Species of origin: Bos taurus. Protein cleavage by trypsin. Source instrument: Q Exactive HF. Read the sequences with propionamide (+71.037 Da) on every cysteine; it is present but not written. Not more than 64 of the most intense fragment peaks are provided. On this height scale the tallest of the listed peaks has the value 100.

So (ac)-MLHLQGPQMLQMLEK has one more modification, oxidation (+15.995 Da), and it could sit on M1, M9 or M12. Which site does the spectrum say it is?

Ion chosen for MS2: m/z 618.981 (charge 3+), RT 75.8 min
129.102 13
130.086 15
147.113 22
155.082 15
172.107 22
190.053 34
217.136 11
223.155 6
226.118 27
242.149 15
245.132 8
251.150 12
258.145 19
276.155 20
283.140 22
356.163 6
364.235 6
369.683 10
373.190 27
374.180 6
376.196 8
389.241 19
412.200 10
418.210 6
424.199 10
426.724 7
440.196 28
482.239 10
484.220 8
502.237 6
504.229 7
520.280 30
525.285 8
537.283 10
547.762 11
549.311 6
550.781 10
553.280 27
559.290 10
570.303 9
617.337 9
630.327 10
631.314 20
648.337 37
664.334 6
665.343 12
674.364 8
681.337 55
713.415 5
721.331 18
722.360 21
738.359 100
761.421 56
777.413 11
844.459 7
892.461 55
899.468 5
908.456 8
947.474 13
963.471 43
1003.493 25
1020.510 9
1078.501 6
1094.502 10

M1 carries the modification: (ac)-M(ox)LHLQGPQMLQMLEK. Localization to M1 is in line with b5 at 681.337, b6 at 738.359 and y7 at 892.461; localization to M9 is not. The observation of b6 at 738.359, y6 at 761.421 and y7 at 892.461 is consistent with M1 and inconsistent with M12.

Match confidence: 99%
Annotation: 129.102 (y1-H2O); 130.086 (y1-NH3); 147.113 (y1); 155.082 (int. GP); 190.053 (b1); 217.136 (int. ML-CO); 223.155 (int. LH-CO); 226.118 (int. PQ); 242.149 (int. LQ); 245.132 (int. ML); 251.150 (int. LH); 258.145 (y2-H2O); 276.155 (y2); 283.140 (int. QGP); 364.235 (int. LHL); 369.683 (b6++); 373.190 (int. QML); 376.196 (b3-CH4SO); 389.241 (y3); 412.200 (a3); 418.210 (b7++); 440.196 (b3); 482.239 (b8++); 504.229 (int. MLQM); 520.280 (y4); 525.285 (a4); 547.762 (b9++); 550.781 (y9-NH3++); 553.280 (b4); 559.290 (y9++); 617.337 (b5-CH4SO); 630.327 (y5-H2O); 631.314 (y5-NH3); 648.337 (y5); 674.364 (b6-CH4SO); 681.337 (b5); 721.331 (b6-NH3); 738.359 (b6); 761.421 (y6); 892.461 (y7); 899.468 (b8-CH4SO); 963.471 (b8); 1003.493 (y8-NH3); 1094.502 (b9)